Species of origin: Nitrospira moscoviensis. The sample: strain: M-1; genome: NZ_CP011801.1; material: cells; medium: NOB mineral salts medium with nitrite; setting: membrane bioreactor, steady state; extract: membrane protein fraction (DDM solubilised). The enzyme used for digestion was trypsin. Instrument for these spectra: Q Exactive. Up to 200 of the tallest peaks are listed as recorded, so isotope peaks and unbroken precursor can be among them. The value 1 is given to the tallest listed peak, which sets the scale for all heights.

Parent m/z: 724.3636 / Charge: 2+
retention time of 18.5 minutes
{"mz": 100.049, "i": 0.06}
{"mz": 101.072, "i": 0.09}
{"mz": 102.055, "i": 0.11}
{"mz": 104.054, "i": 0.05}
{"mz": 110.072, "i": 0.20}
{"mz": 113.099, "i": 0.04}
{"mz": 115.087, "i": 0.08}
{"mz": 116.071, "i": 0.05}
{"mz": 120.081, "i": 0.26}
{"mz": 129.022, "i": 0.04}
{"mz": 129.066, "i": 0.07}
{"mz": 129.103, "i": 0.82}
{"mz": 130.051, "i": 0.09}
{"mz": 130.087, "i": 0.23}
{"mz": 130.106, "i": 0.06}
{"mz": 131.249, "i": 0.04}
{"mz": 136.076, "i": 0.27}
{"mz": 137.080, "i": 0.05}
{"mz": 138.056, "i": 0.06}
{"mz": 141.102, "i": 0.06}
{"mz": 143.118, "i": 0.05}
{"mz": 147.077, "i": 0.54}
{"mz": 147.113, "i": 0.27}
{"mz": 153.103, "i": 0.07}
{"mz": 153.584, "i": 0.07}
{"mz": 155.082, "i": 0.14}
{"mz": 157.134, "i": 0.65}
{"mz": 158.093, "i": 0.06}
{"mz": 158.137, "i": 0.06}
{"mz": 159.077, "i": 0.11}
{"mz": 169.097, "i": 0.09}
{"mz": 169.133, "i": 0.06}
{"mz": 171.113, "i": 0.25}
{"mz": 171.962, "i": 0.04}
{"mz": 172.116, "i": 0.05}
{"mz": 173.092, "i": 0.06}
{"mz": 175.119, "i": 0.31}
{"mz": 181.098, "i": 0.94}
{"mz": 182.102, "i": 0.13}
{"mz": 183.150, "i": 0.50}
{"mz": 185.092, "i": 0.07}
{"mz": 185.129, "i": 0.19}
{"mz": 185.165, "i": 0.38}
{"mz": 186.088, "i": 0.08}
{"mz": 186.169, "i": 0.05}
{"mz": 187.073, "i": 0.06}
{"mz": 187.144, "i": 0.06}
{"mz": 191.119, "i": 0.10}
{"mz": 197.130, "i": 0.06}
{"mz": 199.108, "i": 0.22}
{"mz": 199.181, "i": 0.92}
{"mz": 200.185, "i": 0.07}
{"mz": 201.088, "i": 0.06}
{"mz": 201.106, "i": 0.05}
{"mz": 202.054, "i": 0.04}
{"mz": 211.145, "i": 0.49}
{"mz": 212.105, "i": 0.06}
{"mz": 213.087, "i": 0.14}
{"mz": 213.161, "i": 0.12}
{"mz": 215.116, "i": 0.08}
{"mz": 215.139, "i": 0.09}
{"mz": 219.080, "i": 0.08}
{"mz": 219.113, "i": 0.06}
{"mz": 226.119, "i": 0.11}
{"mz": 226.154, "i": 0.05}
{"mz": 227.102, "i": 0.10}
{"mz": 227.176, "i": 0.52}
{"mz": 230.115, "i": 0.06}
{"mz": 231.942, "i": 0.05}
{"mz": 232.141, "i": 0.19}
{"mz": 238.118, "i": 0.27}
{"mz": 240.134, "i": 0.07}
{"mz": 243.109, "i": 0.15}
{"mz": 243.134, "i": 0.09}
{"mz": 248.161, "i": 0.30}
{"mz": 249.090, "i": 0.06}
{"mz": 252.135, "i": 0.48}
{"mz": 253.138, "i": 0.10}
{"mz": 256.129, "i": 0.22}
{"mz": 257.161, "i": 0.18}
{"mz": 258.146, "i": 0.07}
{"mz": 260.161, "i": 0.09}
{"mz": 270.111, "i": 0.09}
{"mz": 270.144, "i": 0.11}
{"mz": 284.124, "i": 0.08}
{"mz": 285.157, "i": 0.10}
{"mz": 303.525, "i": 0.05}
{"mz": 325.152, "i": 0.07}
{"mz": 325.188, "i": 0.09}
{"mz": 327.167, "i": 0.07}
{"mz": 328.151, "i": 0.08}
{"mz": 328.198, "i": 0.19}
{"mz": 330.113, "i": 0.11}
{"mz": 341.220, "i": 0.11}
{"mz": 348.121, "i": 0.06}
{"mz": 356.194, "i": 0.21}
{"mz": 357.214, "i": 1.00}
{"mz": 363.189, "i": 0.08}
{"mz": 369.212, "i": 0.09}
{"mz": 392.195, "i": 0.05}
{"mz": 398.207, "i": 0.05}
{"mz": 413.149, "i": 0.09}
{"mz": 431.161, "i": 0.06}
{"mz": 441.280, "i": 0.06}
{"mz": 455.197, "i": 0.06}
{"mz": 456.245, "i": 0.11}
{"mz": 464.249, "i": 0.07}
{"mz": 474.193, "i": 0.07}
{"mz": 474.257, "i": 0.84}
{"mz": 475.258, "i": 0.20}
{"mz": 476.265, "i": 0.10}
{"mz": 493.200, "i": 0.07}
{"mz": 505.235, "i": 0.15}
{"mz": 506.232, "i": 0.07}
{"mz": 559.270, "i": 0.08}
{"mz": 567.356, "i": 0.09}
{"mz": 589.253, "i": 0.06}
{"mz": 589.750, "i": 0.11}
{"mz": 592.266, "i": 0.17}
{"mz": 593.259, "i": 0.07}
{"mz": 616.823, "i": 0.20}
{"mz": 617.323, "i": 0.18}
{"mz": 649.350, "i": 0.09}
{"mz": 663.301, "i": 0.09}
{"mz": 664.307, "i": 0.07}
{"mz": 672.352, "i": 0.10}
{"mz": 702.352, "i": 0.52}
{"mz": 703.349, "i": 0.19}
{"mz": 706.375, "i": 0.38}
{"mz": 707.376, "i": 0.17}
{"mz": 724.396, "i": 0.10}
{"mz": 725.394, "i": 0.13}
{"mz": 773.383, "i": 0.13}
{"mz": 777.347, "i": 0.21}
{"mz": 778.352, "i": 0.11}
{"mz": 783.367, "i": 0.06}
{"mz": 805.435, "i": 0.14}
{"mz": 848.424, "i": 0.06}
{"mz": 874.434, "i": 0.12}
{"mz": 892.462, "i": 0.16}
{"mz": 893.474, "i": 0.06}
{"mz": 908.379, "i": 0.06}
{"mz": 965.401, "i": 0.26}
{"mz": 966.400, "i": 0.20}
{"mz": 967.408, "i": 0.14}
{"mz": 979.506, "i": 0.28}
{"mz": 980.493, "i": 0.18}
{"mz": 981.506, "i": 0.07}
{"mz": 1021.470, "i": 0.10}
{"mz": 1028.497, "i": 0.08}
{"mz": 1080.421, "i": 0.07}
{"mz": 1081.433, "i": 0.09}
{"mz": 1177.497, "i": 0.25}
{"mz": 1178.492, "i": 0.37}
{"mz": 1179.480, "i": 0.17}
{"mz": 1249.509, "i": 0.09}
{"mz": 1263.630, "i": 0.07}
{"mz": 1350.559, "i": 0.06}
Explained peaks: 147.11 y1 +K; 248.16 y2 +T; 474.26 y4 +PE; 702.35 y6 +PM; 773.38 y7 +A; 874.43 y8 +T; 1021.47 y9 +M(ox); 227.18 b2 +LL; 129.10 y1-H2O; 130.09 y1-NH3; 456.25 y4-H2O; 199.18 a2; 102.06 immonium E; 104.05 immonium M; 130.11 y1-H2O isotope; 200.19 a2 isotope; 475.26 y4 isotope; 476.27 y4 2nd isotope; 703.35 y6 isotope
Putative peptide: LLEAM(ox)TAPMPETK
Probability correct: 99%
Lower-ranked matches: -
Calculated monoisotopic mass: 1446.7098 Da
Precursor mass error: +1.9 ppm
From protein: Bifunctional NAD(P)H-hydrate repair enzyme (nnr, A0A0K2GIS6)
Location: 298-310
Residues whose order the peaks leave open: E3-A4, P8-M9, P10-E11